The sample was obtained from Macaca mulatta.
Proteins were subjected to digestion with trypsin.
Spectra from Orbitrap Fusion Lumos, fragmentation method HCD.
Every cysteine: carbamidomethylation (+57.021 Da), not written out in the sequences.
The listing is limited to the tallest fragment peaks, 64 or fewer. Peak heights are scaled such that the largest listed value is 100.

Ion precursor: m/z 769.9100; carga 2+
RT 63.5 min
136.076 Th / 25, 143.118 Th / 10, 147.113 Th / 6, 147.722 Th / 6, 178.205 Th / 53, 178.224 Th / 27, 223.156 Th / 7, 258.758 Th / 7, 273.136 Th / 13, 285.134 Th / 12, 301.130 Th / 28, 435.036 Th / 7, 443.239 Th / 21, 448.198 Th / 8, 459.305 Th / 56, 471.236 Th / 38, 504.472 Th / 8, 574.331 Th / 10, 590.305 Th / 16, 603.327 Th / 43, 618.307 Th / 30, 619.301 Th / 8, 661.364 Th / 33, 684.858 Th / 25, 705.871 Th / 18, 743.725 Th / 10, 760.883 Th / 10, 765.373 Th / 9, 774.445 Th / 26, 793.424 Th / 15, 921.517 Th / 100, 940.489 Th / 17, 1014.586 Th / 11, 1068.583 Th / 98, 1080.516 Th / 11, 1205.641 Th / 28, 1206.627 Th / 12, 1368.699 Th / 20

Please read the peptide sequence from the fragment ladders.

Precursor at m/z 769.9100 and 2+, hence neutral mass 1537.805 Da.

y series (read from the C-terminus; start 19.018, water plus a proton):
y1 147.113: +128.095 = K
y? 459.305: +312.192 = tentatively R + R
y? 574.331: +115.026 = D
y? 661.364: +87.033 = S
y? 774.445: +113.081 = L/I
y? 921.517: +147.072 = F
y? 1068.583: +147.066 = F
y? 1205.641: +137.058 = H
y? 1368.699: +163.058 = Y
Step from the final y ion to the whole peptide (MH+): 170.11 = maybe A + V, or G + L/I; order not shown

b ions: N-terminus first, starting mass one proton (1.007):
b? 471.236: +470.229 = an unresolved gap
b? 618.307: +147.071 = F
b? 765.373: +147.066 = F
b? 1080.516: +315.143 = an unresolved gap

Result: <gap 170.11>YHFFLSD<gap 312.192>K, incomplete where a mass is shown. Each L may be isoleucine.

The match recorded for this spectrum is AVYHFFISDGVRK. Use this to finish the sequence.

170.11 Da is AV, whose residues add up to 170.106.
312.192 Da is GVR, whose residues add up to 312.191.
The peptide's calculated mass is 1537.804 Da.

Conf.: almost certain
Fragment ions: 136.076 -> Y immonium, 143.118 -> a2, 147.113 -> y1, 273.136 -> YH-28 internal, 285.134 -> HF internal, 301.130 -> YH internal, 443.239 -> a4, 448.198 -> YHF internal, 459.305 -> y4, 471.236 -> b4, 574.331 -> y5, 590.305 -> a5, 603.327 -> y10(2+), 618.307 -> b5, 661.364 -> y6, 684.858 -> y11(2+), 765.373 -> b6, 774.445 -> y7, 921.517 -> y8, 1068.583 -> y9, 1080.516 -> b9, 1205.641 -> y10, 1368.699 -> y11